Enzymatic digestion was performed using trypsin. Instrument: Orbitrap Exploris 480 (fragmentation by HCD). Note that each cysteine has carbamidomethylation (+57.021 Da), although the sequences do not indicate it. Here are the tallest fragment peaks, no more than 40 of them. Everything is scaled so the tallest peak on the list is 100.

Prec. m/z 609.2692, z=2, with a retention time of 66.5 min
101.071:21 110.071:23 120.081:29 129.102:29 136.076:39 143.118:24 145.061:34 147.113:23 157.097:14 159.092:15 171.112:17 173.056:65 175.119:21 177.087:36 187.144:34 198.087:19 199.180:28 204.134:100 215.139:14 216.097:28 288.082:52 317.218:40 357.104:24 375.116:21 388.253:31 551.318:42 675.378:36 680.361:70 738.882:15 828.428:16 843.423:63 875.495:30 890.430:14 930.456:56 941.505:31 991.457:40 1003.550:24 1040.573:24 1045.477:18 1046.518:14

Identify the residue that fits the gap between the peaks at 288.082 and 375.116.
The separation is 87.034, consistent with serine (S) at residue mass 87.032.

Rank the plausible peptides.
DGDSYEYAIGK
Posterior probability: 0.99

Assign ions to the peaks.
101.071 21 none
110.071 23 none
120.081 29 none
129.102 29 y1-H2O
136.076 39 immonium Y
143.118 24 internal IG-CO
145.061 34 a2
147.113 23 y1
157.097 14 none
159.092 15 none
171.112 17 internal IG
173.056 65 b2
175.119 21 none
177.087 36 none
187.144 34 none
198.087 19 none
199.180 28 none
204.134 100 y2
215.139 14 none
216.097 28 none
288.082 52 b3
317.218 40 y3
357.104 24 b4-H2O
375.116 21 b4
388.253 31 y4
551.318 42 y5
675.378 36 none
680.361 70 y6
738.882 15 none
828.428 16 none
843.423 63 y7
875.495 30 none
890.430 14 none
930.456 56 y8
941.505 31 none
991.457 40 none
1003.550 24 none
1040.573 24 none
1045.477 18 y9
1046.518 14 none

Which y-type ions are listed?
y1, y2, y3, y4, y5, y6, y7, y8 and y9.

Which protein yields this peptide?
Iron(III)-binding periplasmic protein (fbpA, Q1MAH1, Rhizobium johnstonii), residues 291 to 301; number of other genes with the same peptide: 9.

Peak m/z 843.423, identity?
m/z: 843.423 | Ion: y7 | Description: the last 7 residues (YEYAIGK), charge 1+

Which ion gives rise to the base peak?
It is y2 at m/z 204.134: the last 2 residues (GK), charge 1+.